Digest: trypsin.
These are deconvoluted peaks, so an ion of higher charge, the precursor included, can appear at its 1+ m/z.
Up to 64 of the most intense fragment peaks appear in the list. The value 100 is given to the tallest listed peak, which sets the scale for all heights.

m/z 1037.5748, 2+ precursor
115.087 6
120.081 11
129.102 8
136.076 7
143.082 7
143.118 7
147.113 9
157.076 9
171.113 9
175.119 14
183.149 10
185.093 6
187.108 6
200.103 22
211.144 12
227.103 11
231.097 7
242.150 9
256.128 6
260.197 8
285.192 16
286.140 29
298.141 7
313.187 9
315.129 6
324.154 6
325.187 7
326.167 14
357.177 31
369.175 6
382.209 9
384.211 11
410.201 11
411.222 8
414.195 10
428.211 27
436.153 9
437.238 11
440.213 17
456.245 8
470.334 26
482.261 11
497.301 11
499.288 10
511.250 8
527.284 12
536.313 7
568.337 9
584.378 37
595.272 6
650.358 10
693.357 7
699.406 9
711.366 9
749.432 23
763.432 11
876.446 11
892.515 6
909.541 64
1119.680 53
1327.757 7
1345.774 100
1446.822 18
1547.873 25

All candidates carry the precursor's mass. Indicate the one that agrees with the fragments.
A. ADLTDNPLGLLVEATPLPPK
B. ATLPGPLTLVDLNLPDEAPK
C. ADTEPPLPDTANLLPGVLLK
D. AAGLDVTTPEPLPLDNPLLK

(D)
Totals of matched b and y ions: 1 for A, 1 for B, 2 for C and 15 for D.

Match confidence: firm
Annotated peaks: [(115.087, "a2"), (129.102, "y1-H2O"), (143.082, "b2"), (143.118, "internal-GL-CO"), (147.113, "y1"), (171.113, "internal-GL"), (183.149, "internal-PL-CO"), (200.103, "b3"), (211.144, "internal-PL"), (227.103, "internal-PE"), (242.150, "internal-AGL"), (260.197, "y2"), (285.192, "a4"), (286.140, "internal-GLD"), (313.187, "b4"), (324.154, "internal-PEP"), (325.187, "internal-NPL"), (357.177, "internal-AGLD"), (410.201, "b5-H2O"), (428.211, "b5"), (437.238, "internal-PEPL"), (440.213, "internal-PLDN"), (470.334, "y4"), (499.288, "a6"), (527.284, "b6"), (584.378, "y5"), (699.406, "y6"), (711.366, "b8-H2O"), (892.515, "y8-NH3"), (909.541, "y8"), (1119.680, "y10"), (1327.757, "y12-H2O"), (1345.774, "y12"), (1446.822, "y13"), (1547.873, "y14")]